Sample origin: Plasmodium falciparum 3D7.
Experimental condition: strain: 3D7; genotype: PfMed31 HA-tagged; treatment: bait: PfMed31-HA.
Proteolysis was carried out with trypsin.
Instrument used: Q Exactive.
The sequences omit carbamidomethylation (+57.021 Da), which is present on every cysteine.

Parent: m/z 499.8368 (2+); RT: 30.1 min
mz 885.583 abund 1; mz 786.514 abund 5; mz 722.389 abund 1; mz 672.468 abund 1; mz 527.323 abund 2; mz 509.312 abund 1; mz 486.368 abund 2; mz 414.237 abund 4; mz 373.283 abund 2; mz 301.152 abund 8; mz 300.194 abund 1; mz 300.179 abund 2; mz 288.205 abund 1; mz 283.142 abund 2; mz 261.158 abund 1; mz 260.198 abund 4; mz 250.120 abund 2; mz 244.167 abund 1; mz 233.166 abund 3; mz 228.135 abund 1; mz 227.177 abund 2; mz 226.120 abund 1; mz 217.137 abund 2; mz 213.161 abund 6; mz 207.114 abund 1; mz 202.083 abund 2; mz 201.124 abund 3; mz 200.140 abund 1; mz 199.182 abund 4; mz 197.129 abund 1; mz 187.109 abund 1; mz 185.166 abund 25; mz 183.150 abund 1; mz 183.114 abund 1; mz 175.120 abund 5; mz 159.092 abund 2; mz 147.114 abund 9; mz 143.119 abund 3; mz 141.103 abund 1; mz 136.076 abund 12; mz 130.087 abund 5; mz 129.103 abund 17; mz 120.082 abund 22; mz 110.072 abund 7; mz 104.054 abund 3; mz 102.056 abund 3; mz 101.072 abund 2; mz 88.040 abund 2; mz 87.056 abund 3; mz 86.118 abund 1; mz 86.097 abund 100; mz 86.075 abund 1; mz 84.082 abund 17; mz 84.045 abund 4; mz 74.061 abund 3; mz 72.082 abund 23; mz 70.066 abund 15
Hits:
1. IVNSVLLLK, probable
Modified residues: none; Chemical formula: C47H87N11O12; Precursor mass error: +5.5 ppm; Share of listed intensity explained: 68%; Backbone bonds with an ion: 8 of 8; Order not fixed by the main ion series: none
Peak identities:
V immonium: 72.082
K-NH3 immonium: 84.082
L/I immonium: 86.097
N immonium: 87.056
y1-H2O: 129.103
y1-NH3: 130.087
y1: 147.114
a2: 185.166
SV internal: 187.109
LL-CO internal: 199.182
NS internal: 202.083
b2: 213.161
LL internal: 227.177
y2: 260.198
VNS-H2O internal: 283.142
SVL internal: 300.194
VNS internal: 301.152
y3: 373.283
b4: 414.237
y4: 486.368
y6: 672.468
y7: 786.514
y8: 885.583